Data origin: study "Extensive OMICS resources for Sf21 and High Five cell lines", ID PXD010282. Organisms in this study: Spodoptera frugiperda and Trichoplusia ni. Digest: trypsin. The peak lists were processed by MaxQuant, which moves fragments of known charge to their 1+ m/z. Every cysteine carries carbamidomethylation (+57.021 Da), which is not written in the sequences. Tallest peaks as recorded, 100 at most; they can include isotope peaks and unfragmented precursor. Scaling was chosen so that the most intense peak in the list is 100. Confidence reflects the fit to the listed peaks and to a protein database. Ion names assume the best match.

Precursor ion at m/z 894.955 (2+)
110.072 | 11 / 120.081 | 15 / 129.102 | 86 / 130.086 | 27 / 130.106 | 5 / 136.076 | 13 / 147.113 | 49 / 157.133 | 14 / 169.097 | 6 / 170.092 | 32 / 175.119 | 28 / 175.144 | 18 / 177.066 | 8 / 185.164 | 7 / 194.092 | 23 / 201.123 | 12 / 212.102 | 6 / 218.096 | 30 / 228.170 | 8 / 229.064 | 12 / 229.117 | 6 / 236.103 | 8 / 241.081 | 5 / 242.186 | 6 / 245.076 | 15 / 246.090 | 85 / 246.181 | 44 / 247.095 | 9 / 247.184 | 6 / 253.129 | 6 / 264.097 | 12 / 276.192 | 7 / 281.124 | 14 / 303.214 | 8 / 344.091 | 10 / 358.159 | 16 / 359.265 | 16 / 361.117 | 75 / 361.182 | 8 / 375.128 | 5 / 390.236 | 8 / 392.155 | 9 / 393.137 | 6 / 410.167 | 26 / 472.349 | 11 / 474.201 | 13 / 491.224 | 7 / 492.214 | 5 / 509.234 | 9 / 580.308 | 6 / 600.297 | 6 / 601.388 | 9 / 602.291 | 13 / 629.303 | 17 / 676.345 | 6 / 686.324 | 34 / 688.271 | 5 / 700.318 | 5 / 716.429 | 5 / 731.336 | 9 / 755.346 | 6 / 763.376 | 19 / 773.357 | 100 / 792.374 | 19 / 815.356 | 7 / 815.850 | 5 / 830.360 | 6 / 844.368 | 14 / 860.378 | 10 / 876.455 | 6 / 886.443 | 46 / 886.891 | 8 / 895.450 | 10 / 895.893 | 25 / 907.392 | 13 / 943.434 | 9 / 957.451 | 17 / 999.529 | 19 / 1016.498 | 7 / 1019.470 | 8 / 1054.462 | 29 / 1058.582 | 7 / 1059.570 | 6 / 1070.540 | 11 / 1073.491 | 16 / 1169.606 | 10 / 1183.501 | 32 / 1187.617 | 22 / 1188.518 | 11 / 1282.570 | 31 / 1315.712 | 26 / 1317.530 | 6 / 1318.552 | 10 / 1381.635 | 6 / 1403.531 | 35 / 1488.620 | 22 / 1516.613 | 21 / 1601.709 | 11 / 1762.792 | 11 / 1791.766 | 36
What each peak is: 147.113 = y1, 246.181 = y2, 359.265 = y3, 472.349 = y4, 601.388 = y5, 1187.617 = y10, 1315.712 = y11, 246.090 = b2, 361.117 = b3, 474.201 = b4, 602.291 = b5, 731.336 = b6, 860.378 = b7, 1073.491 = b9, 1188.518 = b10, 129.102 = y1-H2O, 130.086 = y1-NH3, 228.170 = y2-H2O, 1169.606 = y10-H2O, 229.064 = b2-NH3, 344.091 = b3-NH3, 218.096 = a2, 886.443 = p-NH3++, 358.159 = DEL internal, 130.106 = y1-H2O isotope, 247.095 = b2 isotope, 247.184 = y2 isotope
First choice: NMDIKEENVDELIVK
Conf.: 0.99
Mods: none
Chemical formula: C76H129N19O28S
Monoisotopic mass: 1787.8975 Da
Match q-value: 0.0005
Protein: RNA-binding protein NOB1 (LOC118274296, A0A2H1VJX2)
Taxon: Spodoptera frugiperda
Neutral mass: 1787.895 Da
Order not fixed by the main ion series: N1-M2, N8-V9